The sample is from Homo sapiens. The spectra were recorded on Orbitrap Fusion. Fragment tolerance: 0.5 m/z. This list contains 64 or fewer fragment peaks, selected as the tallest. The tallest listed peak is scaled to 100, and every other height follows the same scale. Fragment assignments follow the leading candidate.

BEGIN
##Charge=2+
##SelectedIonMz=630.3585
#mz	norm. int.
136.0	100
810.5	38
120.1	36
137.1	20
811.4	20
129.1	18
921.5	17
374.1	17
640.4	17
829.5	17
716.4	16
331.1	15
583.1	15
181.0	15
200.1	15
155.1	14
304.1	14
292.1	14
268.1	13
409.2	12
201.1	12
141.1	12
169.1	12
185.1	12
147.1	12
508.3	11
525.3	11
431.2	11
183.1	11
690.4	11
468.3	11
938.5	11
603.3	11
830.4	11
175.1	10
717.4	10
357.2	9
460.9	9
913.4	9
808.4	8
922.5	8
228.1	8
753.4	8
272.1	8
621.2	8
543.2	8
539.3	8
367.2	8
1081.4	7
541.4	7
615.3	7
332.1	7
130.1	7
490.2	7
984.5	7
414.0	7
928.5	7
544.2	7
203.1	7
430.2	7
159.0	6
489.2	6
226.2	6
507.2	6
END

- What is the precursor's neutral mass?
  Mass (neutral) 1258.702 Da, computed as (m/z − 1.00728) × 2.

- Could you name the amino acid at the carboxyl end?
  Lysine (K)

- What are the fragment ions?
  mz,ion
155.1,y1
268.1,y2
367.2,y3
468.3,y4
539.3,y5
640.4,y6
753.4,y7
810.5,y8
938.5,y9
159.0,b2
507.2,b5
921.5,y9-NH3
141.1,b2-H2O
304.1,b3-H2O
489.2,b5-H2O
490.2,b5-NH3
603.3,b6-NH3
621.2,precursor-H2O++
136.0,imm(Y)
811.4,y8 isotope
922.5,y9-NH3 isotope

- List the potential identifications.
  GTYQGLTATVLK(+8)
Chance of being right: 99%

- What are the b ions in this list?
  b2 and b5.

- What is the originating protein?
  Tricarboxylate transport protein, mitochondrial (SLC25A1, P53007), residues 179 to 190.

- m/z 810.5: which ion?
  The peak at m/z 810.5 comes from y8, that is, the last 8 residues (GLTATVLK), charge 1+.